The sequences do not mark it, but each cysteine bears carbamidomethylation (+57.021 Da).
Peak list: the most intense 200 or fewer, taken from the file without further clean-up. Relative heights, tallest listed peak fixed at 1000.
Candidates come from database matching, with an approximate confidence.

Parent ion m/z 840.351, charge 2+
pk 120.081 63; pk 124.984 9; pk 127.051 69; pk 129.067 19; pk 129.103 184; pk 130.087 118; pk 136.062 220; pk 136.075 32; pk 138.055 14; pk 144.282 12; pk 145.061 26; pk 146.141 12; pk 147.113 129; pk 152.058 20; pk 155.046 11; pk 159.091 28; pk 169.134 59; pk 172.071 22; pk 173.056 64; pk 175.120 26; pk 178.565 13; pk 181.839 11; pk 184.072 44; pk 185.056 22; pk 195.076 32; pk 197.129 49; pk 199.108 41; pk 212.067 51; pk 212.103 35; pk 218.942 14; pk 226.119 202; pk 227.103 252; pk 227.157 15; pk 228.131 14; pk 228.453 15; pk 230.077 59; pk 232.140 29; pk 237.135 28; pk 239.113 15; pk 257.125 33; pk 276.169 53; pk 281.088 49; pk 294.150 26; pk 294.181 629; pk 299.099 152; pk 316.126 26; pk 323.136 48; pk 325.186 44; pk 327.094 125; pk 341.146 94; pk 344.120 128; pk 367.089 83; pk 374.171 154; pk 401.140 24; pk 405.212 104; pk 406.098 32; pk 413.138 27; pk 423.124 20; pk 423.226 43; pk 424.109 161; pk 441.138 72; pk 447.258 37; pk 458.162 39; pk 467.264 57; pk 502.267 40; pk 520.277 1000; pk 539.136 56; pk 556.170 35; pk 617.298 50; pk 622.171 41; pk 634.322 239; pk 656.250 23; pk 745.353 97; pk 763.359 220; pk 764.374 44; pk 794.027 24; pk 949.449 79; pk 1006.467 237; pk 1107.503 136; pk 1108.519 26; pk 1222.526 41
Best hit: DGGNNDTGWENPEFK (0.99)
Calculated mass: 1678.6859 Da
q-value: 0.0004
Precursor neutral mass: 1678.687 Da
Stretches of unproven order: D1-G2
Peak assignments: y4 at 520.277; y2 at 294.181; int. PE at 227.103; y5 at 634.322; y8 at 1006.467; y6 at 763.359; y1-18 at 129.103; int. PEF at 374.171; y9 at 1107.503; y1 at 147.113; b4 at 344.120; b4-17 at 327.094; y1-17 at 130.087; y3-18 at 405.212; y6-18 at 745.353; int. ENP at 341.146; y7 at 949.449; b5-17 at 441.138; b2 at 173.056; Imm-F at 120.081; b3 at 230.077; y2-18 at 276.169; b3-18 at 212.067; y5-17 at 617.298; int. ENP-18 at 323.136; y3 at 423.226; int. PE-28 at 199.108; y10 at 1222.526; y4-18 at 502.267; b5 at 458.162; int. NP at 212.103; b6-17 at 556.170; Imm-W at 159.091; a2 at 145.061; a4 at 316.126; int. GNND at 401.140; int. GN at 172.071; b2-18 at 155.046

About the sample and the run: Proteolysis: trypsin.